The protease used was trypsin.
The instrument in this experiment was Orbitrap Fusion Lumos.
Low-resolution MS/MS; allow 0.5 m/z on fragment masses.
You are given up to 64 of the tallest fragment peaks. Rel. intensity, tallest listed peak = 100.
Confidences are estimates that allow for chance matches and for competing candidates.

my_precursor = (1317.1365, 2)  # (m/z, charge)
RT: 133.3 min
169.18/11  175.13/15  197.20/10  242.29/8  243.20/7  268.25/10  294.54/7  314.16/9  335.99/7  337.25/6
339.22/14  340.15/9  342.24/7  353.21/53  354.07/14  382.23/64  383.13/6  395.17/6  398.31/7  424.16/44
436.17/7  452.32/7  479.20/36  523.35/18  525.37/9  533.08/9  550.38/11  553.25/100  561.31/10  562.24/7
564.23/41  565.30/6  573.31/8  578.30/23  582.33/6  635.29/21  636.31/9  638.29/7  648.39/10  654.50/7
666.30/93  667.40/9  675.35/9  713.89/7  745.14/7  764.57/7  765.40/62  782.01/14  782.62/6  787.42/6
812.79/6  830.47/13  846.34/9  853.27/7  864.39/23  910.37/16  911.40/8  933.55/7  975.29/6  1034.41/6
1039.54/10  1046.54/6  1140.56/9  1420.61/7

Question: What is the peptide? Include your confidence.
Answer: [-17.0265]-QLQAEIVVSLVDSQTEGAM[+15.9949]APYER
ID confidence: firm, 99%
Next best: none close

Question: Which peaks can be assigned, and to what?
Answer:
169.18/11[?]  175.13/15[y1]  197.20/10[a2]  242.29/8[?]  243.20/7[?]  268.25/10[?]  294.54/7[?]  314.16/9[?]  335.99/7[b3-NH3]  337.25/6[?]
339.22/14[?]  340.15/9[?]  342.24/7[?]  353.21/53[b3]  354.07/14[b3 isotope]  382.23/64[?]  383.13/6[?]  395.17/6[?]  398.31/7[?]  424.16/44[b4]
436.17/7[?]  452.32/7[?]  479.20/36[?]  523.35/18[?]  525.37/9[a5]  533.08/9[?]  550.38/11[?]  553.25/100[b5]  561.31/10[?]  562.24/7[?]
564.23/41[y4]  565.30/6[y4 isotope]  573.31/8[?]  578.30/23[?]  582.33/6[?]  635.29/21[y5]  636.31/9[y5 isotope]  638.29/7[a6]  648.39/10[b6-H2O]  654.50/7[?]
666.30/93[b6]  667.40/9[b6 isotope]  675.35/9[?]  713.89/7[?]  745.14/7[?]  764.57/7[?]  765.40/62[b7]  782.01/14[?]  782.62/6[?]  787.42/6[?]
812.79/6[?]  830.47/13[?]  846.34/9[b8-H2O]  853.27/7[y7]  864.39/23[b8]  910.37/16[y8]  911.40/8[y8 isotope]  933.55/7[b9-H2O]  975.29/6[?]  1034.41/6[?]
1039.54/10[y9]  1046.54/6[b10-H2O]  1140.56/9[y10]  1420.61/7[?]

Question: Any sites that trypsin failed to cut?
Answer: Missed sites: 0.

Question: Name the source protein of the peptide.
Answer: Uncharacterized protein (SPN3US_0022, G5DEB5), residues 289 to 312.

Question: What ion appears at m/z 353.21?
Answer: m/z 353.21 = b3; the first 3 residues (QLQ), charge 1+.